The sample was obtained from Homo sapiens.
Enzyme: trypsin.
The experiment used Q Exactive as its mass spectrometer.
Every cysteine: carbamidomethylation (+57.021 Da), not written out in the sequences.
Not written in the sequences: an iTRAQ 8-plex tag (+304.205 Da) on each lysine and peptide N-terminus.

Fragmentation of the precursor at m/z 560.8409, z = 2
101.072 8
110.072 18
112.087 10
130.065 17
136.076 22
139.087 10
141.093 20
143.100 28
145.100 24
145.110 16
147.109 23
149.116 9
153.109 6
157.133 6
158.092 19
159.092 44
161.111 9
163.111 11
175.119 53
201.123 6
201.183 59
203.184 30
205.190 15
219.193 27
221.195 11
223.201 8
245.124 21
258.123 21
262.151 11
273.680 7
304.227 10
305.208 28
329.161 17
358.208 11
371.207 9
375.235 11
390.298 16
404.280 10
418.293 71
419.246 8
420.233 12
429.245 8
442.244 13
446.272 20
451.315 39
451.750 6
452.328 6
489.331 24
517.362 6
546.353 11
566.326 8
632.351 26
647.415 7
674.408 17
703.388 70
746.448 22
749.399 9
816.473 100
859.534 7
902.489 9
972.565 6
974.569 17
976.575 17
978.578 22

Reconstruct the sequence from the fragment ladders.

Taking the precursor at m/z 560.8409 with its charge of 2+, we get a neutral mass of 1119.667 Da.

y ladder as read from the C-terminus, with water plus a proton (19.018) as the base:
y1 175.119: +156.101 = R
y2 262.151: +87.032 = S
y3 375.235: +113.084 = L/I
y4 446.272: +71.037 = A
y5 632.351: +186.079 = W
y6 703.388: +71.037 = A
Subtracting the last y ion from MH+: 417.29 = L/I with the terminal +304.21

b ions: N-terminus first, starting mass one proton (1.007):
b1 418.293: +417.286 = L/I with the terminal +304.21
b2 489.331: +71.038 = A
b4 746.448: +257.117 = a gap (could be A + W, or E + Q, in either order)
b5 859.534: +113.086 = L/I
MH+ less water exceeds the last b ion by 243.13, corresponding to a gap (could be R + S, in either order)

With a calculated mass of 1119.671 Da, IAWALSR is the matched peptide. The masses do not tell L from I, so that choice is not read from the ladders.

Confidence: 0.99
What each peak is: {"imm R-17": 112.087, "y(1)-17": 158.092, "imm W": 159.092, "y(1)": 175.119, "y(2)-17": 245.124, "y(2)": 262.151, "int(AWA)": 329.161, "y(3)-17": 358.208, "int(WAL)": 371.207, "y(3)": 375.235, "a(1)": 390.298, "b(1)": 418.293, "y(4)-17": 429.245, "int(AWAL)": 442.244, "y(4)": 446.272, "b(2)": 489.331, "y(5)": 632.351, "a(3)": 647.415, "y(6)": 703.388, "b(4)": 746.448, "b(5)": 859.534}